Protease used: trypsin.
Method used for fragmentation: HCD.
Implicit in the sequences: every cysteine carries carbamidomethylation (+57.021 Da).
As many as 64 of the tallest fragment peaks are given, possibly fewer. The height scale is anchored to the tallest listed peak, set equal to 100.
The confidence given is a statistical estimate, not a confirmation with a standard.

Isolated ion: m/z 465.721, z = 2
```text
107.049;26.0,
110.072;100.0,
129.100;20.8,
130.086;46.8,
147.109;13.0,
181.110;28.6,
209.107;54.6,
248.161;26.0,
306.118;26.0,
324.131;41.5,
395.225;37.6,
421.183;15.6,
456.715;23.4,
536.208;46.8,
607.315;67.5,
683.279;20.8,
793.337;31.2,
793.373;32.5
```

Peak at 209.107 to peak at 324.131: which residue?
Taking the difference yields 115.024, in agreement with aspartate (D), residue mass 115.027.

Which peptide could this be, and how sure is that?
{"HADPDFTK": 0.99}

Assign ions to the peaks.
110.072: Imm-H; 607.315: y5; 209.107: b2; 130.086: y1-NH3; 536.208: b5; 324.131: b3; 395.225: y3; 793.373: y7; 181.110: a2; 248.161: y2; 306.118: b3-H2O; 456.715: precursor-H2O²⁺; 683.279: b6; 421.183: b4

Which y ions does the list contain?
y2, y3, y5 and y7.

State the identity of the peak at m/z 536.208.
The peak at m/z 536.208 is b5: the first 5 residues (HADPD), charge 1+.

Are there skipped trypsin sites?
It has none.

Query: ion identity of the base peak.
Ion Imm-H is the peak at m/z 110.072: the immonium ion of histidine.